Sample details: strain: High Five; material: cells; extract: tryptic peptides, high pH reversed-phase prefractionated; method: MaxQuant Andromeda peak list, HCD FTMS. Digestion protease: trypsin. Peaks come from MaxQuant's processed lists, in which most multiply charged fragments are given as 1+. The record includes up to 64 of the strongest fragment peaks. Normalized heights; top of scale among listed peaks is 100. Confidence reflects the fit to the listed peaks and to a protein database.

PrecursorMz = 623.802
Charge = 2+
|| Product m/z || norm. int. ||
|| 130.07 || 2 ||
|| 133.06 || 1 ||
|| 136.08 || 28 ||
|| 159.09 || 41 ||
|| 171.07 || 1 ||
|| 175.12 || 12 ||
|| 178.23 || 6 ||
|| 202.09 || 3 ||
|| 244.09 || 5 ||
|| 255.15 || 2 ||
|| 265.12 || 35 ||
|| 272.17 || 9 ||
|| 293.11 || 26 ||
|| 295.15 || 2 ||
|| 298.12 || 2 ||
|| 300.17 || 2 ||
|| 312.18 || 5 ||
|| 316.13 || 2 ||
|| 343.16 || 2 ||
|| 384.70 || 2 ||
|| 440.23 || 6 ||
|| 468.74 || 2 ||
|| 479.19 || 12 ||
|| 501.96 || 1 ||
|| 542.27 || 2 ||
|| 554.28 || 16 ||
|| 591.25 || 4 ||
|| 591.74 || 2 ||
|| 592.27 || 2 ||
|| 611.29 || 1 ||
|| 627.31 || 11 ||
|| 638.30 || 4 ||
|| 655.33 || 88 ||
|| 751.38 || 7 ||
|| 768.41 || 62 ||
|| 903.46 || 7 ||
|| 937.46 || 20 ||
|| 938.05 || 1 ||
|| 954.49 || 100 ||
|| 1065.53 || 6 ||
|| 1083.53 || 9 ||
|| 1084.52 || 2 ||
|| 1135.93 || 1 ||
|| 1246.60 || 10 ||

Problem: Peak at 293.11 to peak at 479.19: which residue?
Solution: The observed gap, 186.08, agrees with the residue mass of tryptophan (W), 186.08.

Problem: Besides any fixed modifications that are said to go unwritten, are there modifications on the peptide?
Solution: No, nothing to report.

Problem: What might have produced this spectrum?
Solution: YEWLTNQHR
Chance of being right: 0.99

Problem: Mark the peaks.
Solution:
m/z 175.12: y1
m/z 312.18: y2
m/z 440.23: y3
m/z 554.28: y4
m/z 655.33: y5
m/z 768.41: y6
m/z 954.49: y7
m/z 1083.53: y8
m/z 542.27: y8++
m/z 293.11: b2
m/z 479.19: b3
m/z 295.15: y2-NH3
m/z 638.30: y5-NH3
m/z 751.38: y6-NH3
m/z 937.46: y7-NH3
m/z 468.74: y7-H2O++
m/z 1065.53: y8-H2O
m/z 265.12: a2
m/z 1246.60: prec
m/z 272.17: internal-WL-CO
m/z 298.12: internal-EW-H2O
m/z 300.17: internal-WL
m/z 316.13: internal-EW
m/z 136.08: Y immonium
m/z 159.09: W immonium

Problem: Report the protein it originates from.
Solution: Splicing factor 3B subunit 5 (LOC118277308, A0A2H1V217, Spodoptera frugiperda), residues 29 to 37.

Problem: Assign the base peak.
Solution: Ion y7 is the peak at m/z 954.49: the last 7 residues (WLTNQHR), charge 1+.

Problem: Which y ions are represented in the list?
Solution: y1, y2, y3, y4, y5, y6, y7 and y8.

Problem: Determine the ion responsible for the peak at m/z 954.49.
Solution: That's y7 at m/z 954.49, in other words the last 7 residues (WLTNQHR), charge 1+.